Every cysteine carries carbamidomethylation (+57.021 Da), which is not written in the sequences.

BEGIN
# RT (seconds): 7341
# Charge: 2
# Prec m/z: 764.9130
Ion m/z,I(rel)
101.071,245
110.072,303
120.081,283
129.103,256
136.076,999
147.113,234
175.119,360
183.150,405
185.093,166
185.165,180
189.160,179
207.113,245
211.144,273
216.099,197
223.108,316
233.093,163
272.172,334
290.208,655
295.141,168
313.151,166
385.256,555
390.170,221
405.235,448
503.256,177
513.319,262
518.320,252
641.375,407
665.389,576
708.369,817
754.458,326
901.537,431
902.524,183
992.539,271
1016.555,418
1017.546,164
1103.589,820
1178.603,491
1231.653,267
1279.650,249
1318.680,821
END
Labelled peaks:
* 175.119 = y1+
* 385.256 = y3+
* 513.319 = y4+
* 641.375 = y5+
* 754.458 = y6+
* 901.537 = y7+
* 1016.555 = y8+
* 1103.589 = y9+
* 1231.653 = y10+
* 1318.680 = y11+
* 708.369 = y12++
* 211.144 = b2+
* 183.150 = a2+
* 185.093 = int. PS
* 216.099 = int. SQ
* 295.141 = int. PSQ-H2O
* 313.151 = int. PSQ
* 101.071 = immonium Q
* 120.081 = immonium F
Possible identities:
1. LPSQSDFLQQPLR: 0.99
Modified residues: none; Formula: C68H109N19O21; Mass error: +4.5 ppm; Matched intensity: 52%; Source protein: Caprin-2 (CAPRIN2, A0A8V0YDW5); Location: 684-696; Protein's organism: Gallus gallus; Neutral mass: 1527.811 Da

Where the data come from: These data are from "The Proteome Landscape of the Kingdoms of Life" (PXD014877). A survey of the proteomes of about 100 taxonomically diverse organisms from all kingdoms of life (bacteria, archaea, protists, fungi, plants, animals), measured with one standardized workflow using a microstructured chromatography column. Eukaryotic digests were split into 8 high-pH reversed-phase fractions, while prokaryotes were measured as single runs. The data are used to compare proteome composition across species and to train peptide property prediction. Cleaved with trypsin. The instrument in this experiment was Q Exactive; ions were fragmented by HCD.